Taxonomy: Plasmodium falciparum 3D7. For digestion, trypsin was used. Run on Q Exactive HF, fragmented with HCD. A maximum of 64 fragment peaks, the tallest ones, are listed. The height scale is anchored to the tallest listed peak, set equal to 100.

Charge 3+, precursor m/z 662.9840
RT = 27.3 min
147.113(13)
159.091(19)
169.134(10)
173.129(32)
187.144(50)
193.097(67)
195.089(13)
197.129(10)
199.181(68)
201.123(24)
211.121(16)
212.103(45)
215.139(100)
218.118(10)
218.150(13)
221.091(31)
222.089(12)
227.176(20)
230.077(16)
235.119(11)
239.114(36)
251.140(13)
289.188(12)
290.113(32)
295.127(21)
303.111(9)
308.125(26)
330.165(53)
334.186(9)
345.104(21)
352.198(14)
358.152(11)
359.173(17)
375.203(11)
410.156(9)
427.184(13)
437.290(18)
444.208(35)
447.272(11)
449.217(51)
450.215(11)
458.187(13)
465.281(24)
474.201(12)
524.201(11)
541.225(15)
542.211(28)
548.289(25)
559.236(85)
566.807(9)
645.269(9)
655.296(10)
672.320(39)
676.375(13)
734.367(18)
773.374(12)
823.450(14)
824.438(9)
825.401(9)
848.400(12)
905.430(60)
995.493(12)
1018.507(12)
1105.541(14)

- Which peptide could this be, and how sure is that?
  1) LDNYRGYSLGNWVC[Carbamidomethyl]AAK [highly likely, 90%]

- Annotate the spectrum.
  147.113 y1
159.091 immonium W
201.123 a2
218.150 y2
289.188 y3
359.173 y6-NH3++
449.217 y4
548.289 y5
734.367 y6
848.400 y7
905.430 y8
1018.507 y9
1105.541 y10